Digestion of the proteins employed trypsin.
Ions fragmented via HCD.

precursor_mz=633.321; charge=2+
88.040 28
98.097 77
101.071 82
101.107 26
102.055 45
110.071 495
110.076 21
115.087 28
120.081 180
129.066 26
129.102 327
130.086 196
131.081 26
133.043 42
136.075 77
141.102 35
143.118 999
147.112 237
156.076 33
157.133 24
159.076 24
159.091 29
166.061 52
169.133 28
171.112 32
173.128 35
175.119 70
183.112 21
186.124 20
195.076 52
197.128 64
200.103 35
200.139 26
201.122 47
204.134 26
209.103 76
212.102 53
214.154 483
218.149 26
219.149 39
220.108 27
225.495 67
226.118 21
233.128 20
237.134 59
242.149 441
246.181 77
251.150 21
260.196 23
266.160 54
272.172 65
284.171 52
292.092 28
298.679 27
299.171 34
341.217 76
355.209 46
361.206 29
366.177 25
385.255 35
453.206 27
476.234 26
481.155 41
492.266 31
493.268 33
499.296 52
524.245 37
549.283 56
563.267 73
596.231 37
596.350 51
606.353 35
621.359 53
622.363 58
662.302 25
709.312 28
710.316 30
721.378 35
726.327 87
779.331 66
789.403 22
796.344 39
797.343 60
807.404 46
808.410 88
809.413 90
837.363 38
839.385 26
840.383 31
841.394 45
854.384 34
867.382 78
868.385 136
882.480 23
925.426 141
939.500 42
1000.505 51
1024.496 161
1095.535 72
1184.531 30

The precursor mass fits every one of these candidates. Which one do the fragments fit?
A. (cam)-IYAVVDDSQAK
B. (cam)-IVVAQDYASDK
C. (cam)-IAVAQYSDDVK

Answer: C
Count the b and y ions that match: 4 for A, 3 for B and 13 for C.

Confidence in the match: 0.85
Peak assignments: 88.040 [imm(D)], 101.071 [imm(Q)], 101.107 [imm(K)], 129.102 [y1-H2O], 130.086 [y1-NH3], 136.075 [imm(Y)], 143.118 [a1], 147.112 [y1], 171.112 [b1], 200.103 [int(AQ)], 214.154 [a2], 242.149 [b2], 246.181 [y2], 299.171 [int(VAQ)], 341.217 [b3], 361.206 [y3], 476.234 [y4], 481.155 [int(YSDD)], 563.267 [y5], 726.327 [y6], 837.363 [y7-NH3], 854.384 [y7], 925.426 [y8], 1024.496 [y9], 1095.535 [y10]